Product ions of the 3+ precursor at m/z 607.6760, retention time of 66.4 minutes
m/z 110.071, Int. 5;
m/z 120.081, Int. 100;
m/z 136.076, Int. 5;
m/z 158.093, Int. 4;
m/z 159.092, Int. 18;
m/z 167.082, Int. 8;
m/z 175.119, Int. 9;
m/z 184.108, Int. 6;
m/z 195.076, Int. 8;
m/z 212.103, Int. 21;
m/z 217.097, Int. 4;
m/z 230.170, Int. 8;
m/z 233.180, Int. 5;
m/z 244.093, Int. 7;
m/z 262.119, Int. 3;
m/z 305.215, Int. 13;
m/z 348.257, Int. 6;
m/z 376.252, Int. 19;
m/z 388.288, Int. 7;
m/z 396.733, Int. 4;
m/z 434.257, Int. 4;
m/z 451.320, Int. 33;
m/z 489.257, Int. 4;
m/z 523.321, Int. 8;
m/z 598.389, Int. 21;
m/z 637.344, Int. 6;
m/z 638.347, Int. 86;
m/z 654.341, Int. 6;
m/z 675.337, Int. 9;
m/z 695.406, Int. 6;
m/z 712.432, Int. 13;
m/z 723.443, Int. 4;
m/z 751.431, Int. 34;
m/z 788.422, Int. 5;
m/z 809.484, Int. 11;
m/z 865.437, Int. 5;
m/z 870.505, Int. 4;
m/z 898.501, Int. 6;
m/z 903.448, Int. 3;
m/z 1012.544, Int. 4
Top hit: (tmtpro)-AFDLFNPNFK(tmtpro)
Probability: 0.99
Not ruled out: none
Modifications: a TMTpro tag on the N-terminus and a TMTpro tag on K10; Precursor error: -3.1 ppm; Share of listed intensity explained: 75%; Cleavages seen: 9 of 9; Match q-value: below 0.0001; Protein's organism: Homo sapiens; Order taken from the database: none
Fragment annotation: 120.081 imm F, 638.347 b(3), 751.431 b(4), 451.320 y(1), 212.103 NP internal, 598.389 y(2), 376.252 b(1), 712.432 y(3), 305.215 whole tag, 809.484 y(4), 523.321 b(2), 348.257 a(1), 898.501 b(5), 695.406 y(3)-17, 184.108 NP-28 internal, 1012.544 b(6), 396.733 y(4)-17^2+, 870.505 a(5), 262.119 FN internal

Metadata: Sample organism: Homo sapiens. The sample: strain: LNCaP; material: nuclear lysate. Proteolytic enzyme: trypsin. For these measurements the instrument was Orbitrap Exploris 480 and fragmentation was done by HCD.